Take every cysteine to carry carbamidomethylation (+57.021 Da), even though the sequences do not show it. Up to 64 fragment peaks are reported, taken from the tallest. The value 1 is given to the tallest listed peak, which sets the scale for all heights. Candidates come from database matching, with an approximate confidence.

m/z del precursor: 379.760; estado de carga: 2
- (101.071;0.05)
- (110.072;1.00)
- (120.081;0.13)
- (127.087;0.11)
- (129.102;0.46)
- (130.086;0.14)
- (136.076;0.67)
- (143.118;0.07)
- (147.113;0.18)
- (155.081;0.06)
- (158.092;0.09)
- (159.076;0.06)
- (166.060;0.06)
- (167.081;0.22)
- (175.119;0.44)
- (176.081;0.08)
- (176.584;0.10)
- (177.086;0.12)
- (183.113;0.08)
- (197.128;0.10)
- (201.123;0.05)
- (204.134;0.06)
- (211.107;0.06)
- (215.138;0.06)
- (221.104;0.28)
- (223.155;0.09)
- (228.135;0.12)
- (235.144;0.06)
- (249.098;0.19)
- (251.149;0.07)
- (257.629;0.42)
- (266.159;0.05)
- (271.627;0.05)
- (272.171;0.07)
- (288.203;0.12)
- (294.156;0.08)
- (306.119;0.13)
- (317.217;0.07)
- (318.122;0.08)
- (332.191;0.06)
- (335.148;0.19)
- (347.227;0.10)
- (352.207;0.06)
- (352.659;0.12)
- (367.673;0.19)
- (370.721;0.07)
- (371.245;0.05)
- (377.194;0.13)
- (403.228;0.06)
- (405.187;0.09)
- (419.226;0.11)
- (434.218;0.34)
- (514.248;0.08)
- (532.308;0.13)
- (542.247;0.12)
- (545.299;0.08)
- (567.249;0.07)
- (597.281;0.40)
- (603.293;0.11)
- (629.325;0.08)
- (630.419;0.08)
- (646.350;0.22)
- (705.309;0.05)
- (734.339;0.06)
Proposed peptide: KTLVGLK
Est. probability: 85%
Alternative assignments: nothing close
Elemental formula: C35H67N9O9 | Calculated mass: 757.5062 Da | Backbone bonds with an ion: 3 of 6 | Protein match: Zinc finger protein 512B (Zfp512b, B7ZCR6) | Location: 498-504 | Species: Mus musculus | Observed mass: 757.505 Da | Order not fixed by the main ion series: T2-V4, G5-L6
Marked peaks:
y1: 147.113
y3: 317.217
y6: 630.419
y1-18: 129.102
y1-17: 130.086
precursor-17^2: 371.245

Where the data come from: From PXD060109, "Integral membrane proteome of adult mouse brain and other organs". The sample analysed here came from Mus musculus. Conditions of this sample: genotype: wild type; material: intestine; extract: integral membrane fraction (carbonate-extracted); time: adult. Digest: trypsin.